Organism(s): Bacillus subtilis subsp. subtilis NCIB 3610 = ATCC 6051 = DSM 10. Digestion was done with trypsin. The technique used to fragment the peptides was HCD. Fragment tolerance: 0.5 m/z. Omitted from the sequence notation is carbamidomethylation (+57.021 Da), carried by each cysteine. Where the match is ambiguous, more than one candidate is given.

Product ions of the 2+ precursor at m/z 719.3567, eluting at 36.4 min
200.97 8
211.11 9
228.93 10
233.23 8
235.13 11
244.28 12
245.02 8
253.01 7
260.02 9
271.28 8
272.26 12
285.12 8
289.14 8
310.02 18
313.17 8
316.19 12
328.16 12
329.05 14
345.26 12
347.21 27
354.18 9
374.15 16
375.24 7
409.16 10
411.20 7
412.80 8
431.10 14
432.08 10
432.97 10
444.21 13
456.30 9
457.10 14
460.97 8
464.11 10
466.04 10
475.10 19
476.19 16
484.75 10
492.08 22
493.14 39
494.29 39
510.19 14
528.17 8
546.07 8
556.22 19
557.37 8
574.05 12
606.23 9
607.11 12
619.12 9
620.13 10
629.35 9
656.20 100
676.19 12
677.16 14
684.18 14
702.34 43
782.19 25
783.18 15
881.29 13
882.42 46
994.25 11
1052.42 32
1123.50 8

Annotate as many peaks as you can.
656.20,b7
782.19,y6
783.18,y6 isotope
444.21,b5
881.29,y7
316.19,b3
994.25,y8
619.12,y5
289.14,y2

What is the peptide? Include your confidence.
- AIMAGIVYSNENR [90%]

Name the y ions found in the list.
y2, y5, y6, y7 and y8.

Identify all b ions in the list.
b3, b5 and b7.